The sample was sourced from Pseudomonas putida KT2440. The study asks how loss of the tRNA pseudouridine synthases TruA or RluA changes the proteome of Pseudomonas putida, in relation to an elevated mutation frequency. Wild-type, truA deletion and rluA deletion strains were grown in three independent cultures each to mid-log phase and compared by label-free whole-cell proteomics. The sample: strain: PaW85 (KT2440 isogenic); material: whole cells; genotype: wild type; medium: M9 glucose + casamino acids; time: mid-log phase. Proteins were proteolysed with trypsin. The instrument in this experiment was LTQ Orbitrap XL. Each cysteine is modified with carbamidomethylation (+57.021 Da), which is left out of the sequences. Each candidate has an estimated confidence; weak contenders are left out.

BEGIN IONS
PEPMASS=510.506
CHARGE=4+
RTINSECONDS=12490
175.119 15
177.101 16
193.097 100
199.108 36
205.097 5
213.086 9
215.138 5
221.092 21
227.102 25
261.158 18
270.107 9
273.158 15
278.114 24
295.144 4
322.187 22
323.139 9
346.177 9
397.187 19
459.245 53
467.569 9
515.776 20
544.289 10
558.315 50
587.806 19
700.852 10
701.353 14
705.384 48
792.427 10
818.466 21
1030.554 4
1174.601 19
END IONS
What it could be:
1. GYGFITPESGPDLFVHFR | 99%
Matched intensity: 90%; Stretches of unproven order: G1-Y2, F4-T6, P7-E8, P11-D12
Assigned peaks: 175.119 (y1) | 177.101 (GF-CO internal) | 193.097 (a2) | 199.108 (TP internal) | 205.097 (GF internal) | 213.086 (PD internal) | 215.138 (IT internal) | 221.092 (b2) | 227.102 (PE internal) | 261.158 (FI internal) | 270.107 (GPD internal) | 278.114 (b3) | 322.187 (y2) | 459.245 (y3) | 467.569 (y12+++) | 515.776 (y8++) | 544.289 (y9++) | 558.315 (y4) | 587.806 (y10++) | 700.852 (y12++) | 701.353 (y12++ iso1) | 705.384 (y5) | 818.466 (y6) | 1030.554 (y8) | 1174.601 (y10)